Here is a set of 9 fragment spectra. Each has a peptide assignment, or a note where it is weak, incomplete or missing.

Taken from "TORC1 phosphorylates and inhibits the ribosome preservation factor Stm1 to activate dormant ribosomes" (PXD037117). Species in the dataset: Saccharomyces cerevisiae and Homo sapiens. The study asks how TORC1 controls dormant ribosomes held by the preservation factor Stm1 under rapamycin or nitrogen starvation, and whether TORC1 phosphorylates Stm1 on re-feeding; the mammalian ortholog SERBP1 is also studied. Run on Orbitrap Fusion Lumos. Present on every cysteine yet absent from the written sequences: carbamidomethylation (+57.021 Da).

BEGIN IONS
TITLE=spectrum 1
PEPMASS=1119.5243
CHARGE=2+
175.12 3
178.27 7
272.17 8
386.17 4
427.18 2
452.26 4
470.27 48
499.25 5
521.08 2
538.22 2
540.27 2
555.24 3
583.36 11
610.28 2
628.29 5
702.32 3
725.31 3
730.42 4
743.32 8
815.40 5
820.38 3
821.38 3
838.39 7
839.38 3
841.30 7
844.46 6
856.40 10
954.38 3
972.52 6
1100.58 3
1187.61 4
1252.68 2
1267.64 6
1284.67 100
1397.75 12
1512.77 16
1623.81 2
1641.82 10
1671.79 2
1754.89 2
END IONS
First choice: TSQS[Phospho]LEDLPSQQNFIPTPR
Confidence: 40%
Competing matches: TS[Phospho]QSLEDLPSQQNFIPTPR (prob. 35%); T[Phospho]SQSLEDLPSQQNFIPTPR (prob. 25%)
Positional isomers that this scan does not fully resolve.
Annotation, assuming the first: 1284.67 y11+, 470.27 y4+, 1512.77 y13+, 1397.75 y12+, 583.36 y5+, 856.40 b8-H3PO4+, 1641.82 y14+, 743.32 b7-H3PO4+, 272.17 y2+, 841.30 b7+, 844.46 y7+, 972.52 y8+, 1267.64 y11-NH3+, 628.29 b6-H3PO4+, 499.25 b5-H3PO4+, 386.17 b4-H3PO4+, 452.26 y4-H2O+, 1187.61 y10+, 730.42 y6+, 702.32 int(PSQQNF), 1100.58 y9+, 954.38 b8+, 555.24 int(PSQQN), 175.12 y1+, 1754.89 y15+, 1623.81 y14-H2O+

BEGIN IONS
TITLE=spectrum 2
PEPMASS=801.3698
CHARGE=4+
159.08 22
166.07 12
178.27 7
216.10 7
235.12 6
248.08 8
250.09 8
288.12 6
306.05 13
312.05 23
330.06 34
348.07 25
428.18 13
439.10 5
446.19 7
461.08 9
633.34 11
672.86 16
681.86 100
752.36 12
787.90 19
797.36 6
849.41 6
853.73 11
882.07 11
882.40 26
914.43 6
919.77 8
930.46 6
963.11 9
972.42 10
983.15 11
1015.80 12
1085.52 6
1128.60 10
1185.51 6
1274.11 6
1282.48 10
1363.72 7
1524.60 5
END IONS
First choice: no peptide assigned

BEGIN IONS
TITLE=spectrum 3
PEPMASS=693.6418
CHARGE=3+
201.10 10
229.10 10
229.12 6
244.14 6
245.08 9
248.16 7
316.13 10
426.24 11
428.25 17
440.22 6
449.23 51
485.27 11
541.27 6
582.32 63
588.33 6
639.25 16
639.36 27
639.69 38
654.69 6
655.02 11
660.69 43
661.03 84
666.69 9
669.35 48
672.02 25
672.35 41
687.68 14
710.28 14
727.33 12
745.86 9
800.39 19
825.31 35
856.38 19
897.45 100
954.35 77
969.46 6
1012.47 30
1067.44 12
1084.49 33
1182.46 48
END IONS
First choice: RSS[Phospho]IDADELDPMSPGPPSK
Confidence: 65%
Competing matches: RS[Phospho]SIDADELDPMSPGPPSK (prob. 35%)
Positional isomers that this scan does not fully resolve.
Annotation, assuming the first: 897.45 y9+, 954.35 b8+, 582.32 y6+, 449.23 y9++, 669.35 y7+, 1182.46 b10+, 825.31 b7+, 1084.49 b10-H3PO4+, 1012.47 y10+, 856.38 b8-H3PO4+, 800.39 y8+, 428.25 y4+, 639.25 b5+, 710.28 b6+, 727.33 b7-H3PO4+, 1067.44 b9+, 426.24 b4-H3PO4+, 485.27 y5+, 201.10 int(PM-CO), 229.10 int(PM), 316.13 int(PMS), 245.08 int(DE), 244.14 b2+, 969.46 b9-H3PO4+, 229.12 int(ID), 541.27 b5-H3PO4+, 440.22 y9-H2O++

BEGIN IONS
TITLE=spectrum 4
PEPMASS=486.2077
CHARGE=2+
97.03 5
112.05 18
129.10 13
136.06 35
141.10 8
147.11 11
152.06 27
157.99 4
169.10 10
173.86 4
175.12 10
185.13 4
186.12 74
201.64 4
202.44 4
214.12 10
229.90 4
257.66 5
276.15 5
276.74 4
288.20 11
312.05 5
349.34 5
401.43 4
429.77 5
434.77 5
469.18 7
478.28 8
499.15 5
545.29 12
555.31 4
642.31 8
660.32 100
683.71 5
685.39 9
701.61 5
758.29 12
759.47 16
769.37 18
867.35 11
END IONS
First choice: NVDS[Phospho]LSEK
Confidence: 50%
Competing matches: NVDSLS[Phospho]EK (prob. 50%)
Positional isomers that this scan does not fully resolve.
Annotation, assuming the first: 660.32 y6-H3PO4+, 186.12 a2+, 129.10 y1-H2O+, 545.29 y5-H3PO4+, 758.29 y6+, 147.11 y1+, 214.12 b2+, 276.15 y2+

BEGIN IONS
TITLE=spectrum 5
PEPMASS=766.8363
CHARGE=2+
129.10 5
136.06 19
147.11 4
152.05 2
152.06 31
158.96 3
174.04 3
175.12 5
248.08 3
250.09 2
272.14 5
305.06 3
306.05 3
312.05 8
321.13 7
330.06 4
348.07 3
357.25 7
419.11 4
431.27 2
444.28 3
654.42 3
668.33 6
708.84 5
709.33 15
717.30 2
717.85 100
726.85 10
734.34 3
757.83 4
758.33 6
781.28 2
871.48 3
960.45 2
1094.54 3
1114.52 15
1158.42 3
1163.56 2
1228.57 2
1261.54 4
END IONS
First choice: none found

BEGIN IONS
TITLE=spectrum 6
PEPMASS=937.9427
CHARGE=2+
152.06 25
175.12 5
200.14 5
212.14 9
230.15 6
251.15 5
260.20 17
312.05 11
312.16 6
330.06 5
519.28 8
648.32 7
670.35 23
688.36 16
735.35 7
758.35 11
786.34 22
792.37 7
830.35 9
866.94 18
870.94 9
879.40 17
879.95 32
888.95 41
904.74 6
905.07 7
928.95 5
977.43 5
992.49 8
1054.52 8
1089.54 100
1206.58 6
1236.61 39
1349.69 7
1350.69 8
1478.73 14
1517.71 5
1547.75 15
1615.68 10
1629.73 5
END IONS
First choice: KTS[Phospho]ELFPLSGSESGDIK
Confidence: 95%
Competing matches: nothing close
Annotation: 1089.54 y11+, 888.95 precursor-H3PO4++, 1236.61 y12+, 786.34 b6+, 879.40 y9+, 260.20 y2+, 688.36 b6-H3PO4+, 1547.75 y15-H3PO4+, 1478.73 y14+, 758.35 a6+, 1615.68 b15+, 212.14 b2-H2O+, 1350.69 y13+ M+1, 519.28 y5+, 992.49 y10+, 792.37 y8+, 1349.69 y13+, 735.35 y7+, 648.32 y6+, 230.15 b2+, 928.95 precursor-H2O++, 1517.71 b15-H3PO4+

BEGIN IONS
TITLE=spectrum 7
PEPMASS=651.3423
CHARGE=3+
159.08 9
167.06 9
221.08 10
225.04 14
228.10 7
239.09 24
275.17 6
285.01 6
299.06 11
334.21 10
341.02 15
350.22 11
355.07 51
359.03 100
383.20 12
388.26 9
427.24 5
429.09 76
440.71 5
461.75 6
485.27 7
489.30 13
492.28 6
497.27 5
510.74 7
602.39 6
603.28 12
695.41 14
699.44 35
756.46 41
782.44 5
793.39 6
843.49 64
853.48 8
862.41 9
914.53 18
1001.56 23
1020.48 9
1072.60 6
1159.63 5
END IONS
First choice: SSKIS[Phospho]PLSASASGPLTLQK
Confidence: 75%
Competing matches: S[Phospho]SKISPLSASASGPLTLQK (prob. 15%); SS[Phospho]KISPLSASASGPLTLQK (prob. 10%)
Positional isomers that this scan does not fully resolve.
Annotation, assuming the first: 843.49 y8+, 756.46 y7+, 699.44 y6+, 1001.56 y10+, 914.53 y9+, 695.41 b7-H3PO4+, 489.30 y4+, 350.22 y6++, 388.26 y3+, 159.08 int(SA), 1020.48 b10-H2O+, 862.41 b8-H2O+, 853.48 b9-H3PO4+, 510.74 b10-H2O++, 485.27 b5-H3PO4+, 275.17 y2+, 492.28 y10-H2O++, 1072.60 y11+, 602.39 y5+, 793.39 b7+, 1159.63 y12+, 427.24 b9-H3PO4++, 782.44 b8-H3PO4+, 440.71 b8++

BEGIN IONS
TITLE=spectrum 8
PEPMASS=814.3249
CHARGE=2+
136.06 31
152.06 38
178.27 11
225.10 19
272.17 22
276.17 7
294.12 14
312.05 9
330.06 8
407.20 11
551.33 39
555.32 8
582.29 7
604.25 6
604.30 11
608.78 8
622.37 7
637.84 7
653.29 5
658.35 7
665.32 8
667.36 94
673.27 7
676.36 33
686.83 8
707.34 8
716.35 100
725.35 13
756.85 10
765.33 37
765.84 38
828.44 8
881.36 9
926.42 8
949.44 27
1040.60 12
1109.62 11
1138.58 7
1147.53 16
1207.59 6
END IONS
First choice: SHS[Phospho]LVS[Phospho]HAPS[Phospho]IPR
Confidence: 98%
Competing matches: nothing close
Annotation: 551.33 y5-H3PO4+, 765.84 precursor-H3PO4++ M+1, 765.33 precursor-H3PO4++, 272.17 y2+, 225.10 b2+, 294.12 b3-H3PO4+, 407.20 b4-H3PO4+, 881.36 b8-H3PO4+, 926.42 y8-H3PO4+, 622.37 y6-H3PO4+, 1138.58 y10-H3PO4+, 673.27 b6-H3PO4+, 604.25 b5+, 653.29 y11-H3PO4++

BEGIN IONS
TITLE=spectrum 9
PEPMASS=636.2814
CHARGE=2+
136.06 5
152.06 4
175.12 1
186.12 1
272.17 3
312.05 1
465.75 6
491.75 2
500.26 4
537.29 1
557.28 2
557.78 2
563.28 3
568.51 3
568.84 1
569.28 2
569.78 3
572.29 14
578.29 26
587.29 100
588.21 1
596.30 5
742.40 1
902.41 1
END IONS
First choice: no reliable match